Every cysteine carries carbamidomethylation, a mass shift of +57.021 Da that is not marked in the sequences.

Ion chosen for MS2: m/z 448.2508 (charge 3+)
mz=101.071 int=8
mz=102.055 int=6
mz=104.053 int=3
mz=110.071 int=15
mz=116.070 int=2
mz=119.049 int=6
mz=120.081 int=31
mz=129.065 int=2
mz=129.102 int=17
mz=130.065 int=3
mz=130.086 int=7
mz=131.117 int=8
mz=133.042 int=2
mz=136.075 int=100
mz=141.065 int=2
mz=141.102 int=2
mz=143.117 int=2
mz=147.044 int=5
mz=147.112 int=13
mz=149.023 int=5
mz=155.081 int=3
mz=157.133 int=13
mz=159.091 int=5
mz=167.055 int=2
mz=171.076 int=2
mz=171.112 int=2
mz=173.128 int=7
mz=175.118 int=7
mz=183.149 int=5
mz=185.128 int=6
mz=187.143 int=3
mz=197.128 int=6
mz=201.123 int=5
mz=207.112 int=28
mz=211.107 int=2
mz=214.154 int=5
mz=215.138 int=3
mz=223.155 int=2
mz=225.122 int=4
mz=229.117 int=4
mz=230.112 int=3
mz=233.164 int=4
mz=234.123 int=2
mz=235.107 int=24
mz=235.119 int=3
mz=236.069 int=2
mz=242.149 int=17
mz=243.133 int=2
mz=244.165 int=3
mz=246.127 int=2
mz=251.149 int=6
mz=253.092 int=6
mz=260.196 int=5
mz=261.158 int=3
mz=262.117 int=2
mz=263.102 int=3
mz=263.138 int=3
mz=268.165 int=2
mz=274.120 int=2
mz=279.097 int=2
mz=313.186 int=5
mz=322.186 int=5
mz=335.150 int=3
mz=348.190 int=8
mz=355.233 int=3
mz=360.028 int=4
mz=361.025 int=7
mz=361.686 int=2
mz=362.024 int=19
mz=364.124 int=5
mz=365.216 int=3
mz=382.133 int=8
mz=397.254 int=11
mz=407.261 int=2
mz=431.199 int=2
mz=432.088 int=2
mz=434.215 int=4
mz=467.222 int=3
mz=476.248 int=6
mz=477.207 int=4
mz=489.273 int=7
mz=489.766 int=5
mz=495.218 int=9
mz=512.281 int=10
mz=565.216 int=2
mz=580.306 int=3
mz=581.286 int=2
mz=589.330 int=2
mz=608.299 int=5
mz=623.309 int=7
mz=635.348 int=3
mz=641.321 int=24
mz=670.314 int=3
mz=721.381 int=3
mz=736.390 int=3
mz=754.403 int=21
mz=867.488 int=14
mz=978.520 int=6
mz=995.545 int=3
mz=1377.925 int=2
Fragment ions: 136.075 [imm Y] | 207.112 [a2] | 641.321 [y5] | 235.107 [b2] | 754.403 [y6] | 242.149 [int(LQ)] | 129.102 [y1-H2O] | 110.071 [imm H] | 867.488 [y7] | 157.133 [int(AL-CO)] | 147.112 [y1] | 397.254 [y3] | 512.281 [y4] | 495.218 [int(LEDH)] | 101.071 [imm Q] | 348.190 [b3] | 382.133 [int(EDH)] | 623.309 [y5-H2O] | 489.273 [y8-H2O²⁺] | 130.086 [y1-NH3] | 185.128 [int(AL)] | 978.520 [y8-NH3] | 102.055 [imm E] | 476.248 [b4] | 253.092 [int(DH)] | 251.149 [int(HL)] | 489.766 [y8-NH3²⁺] | 313.186 [int(ALQ)] | 364.124 [int(EDH-H2O)] | 260.196 [y2] | 214.154 [int(LQ-CO)] | 225.122 [int(LE-H2O)] | 215.138 [int(LE-CO)] | 355.233 [int(LQI)] | 736.390 [y6-H2O] | 995.545 [y8] | 589.330 [b5] | 223.155 [int(HL-CO)] | 243.133 [int(LE)]
Peptide call: YALQILEDHLK
ID confidence: 99%
Mods: none
Molecular formula: C62H99N15O18
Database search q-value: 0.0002
Protein match: Protein-L-isoaspartate O-methyltransferase (LOC116293416, A0A6P8HNT2)
Residues: 84-94
Measured neutral mass: 1341.731 Da
Cleavage: one end was not made by the enzyme
Order taken from the database: Y1-A2

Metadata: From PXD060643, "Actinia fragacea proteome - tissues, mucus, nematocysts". Species: Actinia fragacea. Experimental condition: extract: SDT buffer protein extract, trypsin digest. Cleavage enzyme: trypsin. Spectra were acquired on Q Exactive HF.